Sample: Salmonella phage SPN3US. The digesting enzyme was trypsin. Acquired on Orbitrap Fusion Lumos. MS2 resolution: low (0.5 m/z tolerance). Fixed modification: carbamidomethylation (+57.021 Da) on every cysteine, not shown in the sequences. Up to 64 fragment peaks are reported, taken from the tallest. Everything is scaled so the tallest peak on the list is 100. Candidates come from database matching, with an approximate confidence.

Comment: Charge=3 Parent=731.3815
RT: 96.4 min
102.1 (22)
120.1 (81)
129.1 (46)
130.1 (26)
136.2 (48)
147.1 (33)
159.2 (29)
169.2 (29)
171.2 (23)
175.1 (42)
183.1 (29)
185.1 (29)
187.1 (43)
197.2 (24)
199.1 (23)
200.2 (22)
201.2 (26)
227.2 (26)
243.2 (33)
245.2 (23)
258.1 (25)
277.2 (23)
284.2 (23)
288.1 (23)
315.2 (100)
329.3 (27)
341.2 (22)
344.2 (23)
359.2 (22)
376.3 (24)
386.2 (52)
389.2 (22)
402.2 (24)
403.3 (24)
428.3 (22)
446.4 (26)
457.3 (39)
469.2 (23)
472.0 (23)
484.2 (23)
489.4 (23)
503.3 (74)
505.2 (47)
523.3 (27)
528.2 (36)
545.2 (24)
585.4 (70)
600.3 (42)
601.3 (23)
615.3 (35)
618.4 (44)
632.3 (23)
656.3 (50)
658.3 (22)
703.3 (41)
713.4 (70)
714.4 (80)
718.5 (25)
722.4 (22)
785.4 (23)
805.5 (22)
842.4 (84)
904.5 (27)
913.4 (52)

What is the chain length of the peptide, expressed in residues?
23 amino acid residues.

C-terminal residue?
K (lysine).

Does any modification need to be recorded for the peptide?
Reportable modification: yes; oxidation on M8.

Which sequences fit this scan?
VSTGSLIM(ox)VFEVAGEAGAAAPAK (99%)

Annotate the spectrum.
y1+ 147.1, y3+ 315.2, y4+ 386.2, y5+ 457.3, y6+ 528.2, y7+ 585.4, y8+ 656.3, y9+ 785.4, y10+ 842.4, y11+ 913.4, b2+ 187.1, b3+ 288.1, b6+ 545.2, b7+ 658.3, b8+ 805.5, b9+ 904.5, y1-H2O+ 129.1, y2-NH3+ 201.2, b2-H2O+ 169.2, a2+ 159.2, F immonium 120.1

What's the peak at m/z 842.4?
The peak at m/z 842.4 is assigned to y10+, which represents the last 10 residues (GEAGAAAPAK), charge 1+.

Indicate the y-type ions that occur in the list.
y1, y3, y4, y5, y6, y7, y8, y9, y10 and y11.

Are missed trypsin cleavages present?
Missed sites: 0.

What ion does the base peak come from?
Identity of m/z 315.2: y3+ - the last 3 residues (PAK), charge 1+.